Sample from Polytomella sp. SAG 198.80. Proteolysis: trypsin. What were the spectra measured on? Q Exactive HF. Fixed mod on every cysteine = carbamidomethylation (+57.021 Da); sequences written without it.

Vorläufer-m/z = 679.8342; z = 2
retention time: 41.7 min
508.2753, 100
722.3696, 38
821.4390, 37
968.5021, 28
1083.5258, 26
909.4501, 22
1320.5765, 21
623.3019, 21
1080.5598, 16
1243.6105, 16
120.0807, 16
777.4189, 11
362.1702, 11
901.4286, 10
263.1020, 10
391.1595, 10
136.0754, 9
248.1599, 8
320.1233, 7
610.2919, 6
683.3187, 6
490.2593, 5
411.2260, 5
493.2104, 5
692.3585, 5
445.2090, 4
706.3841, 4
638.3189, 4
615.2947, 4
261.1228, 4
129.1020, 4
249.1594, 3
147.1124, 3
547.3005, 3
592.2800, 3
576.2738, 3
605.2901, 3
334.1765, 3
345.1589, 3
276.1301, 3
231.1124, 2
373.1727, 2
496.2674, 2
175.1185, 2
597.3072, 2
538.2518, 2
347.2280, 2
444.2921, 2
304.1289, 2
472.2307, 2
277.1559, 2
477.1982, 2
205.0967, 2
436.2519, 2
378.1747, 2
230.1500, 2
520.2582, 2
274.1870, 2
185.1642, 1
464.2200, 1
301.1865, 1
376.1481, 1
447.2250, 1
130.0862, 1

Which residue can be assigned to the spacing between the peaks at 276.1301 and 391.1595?
Gap: 115.0294 | Match: aspartate (D) | Residue mass: 115.0269

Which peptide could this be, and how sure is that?
AGFDFVVDPYTK - 99%

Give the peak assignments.
y1 147.1124
y2 248.1599
y3 411.2260
y4 508.2753
y5 623.3019
y6 722.3696
y7 821.4390
y8 968.5021
y9 1083.5258
b3 276.1301
b4 391.1595
y1-H2O 129.1020
y1-NH3 130.0862
y2-H2O 230.1500
y4-H2O 490.2593
y5-H2O 605.2901
internal GF 205.0967
internal PY 261.1228
internal FD 263.1020
internal GFD 320.1233
internal DFV 362.1702
internal DPY 376.1481
internal DPYT 477.1982
imm(F) 120.0807
imm(Y) 136.0754

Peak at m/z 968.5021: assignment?
What appears at m/z 968.5021 is y8, namely the last 8 residues (FVVDPYTK), charge 1+.

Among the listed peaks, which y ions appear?
y1, y2, y3, y4, y5, y6, y7, y8 and y9.

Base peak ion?
mz=508.2753; ion=y4; description=the last 4 residues (PYTK), charge 1+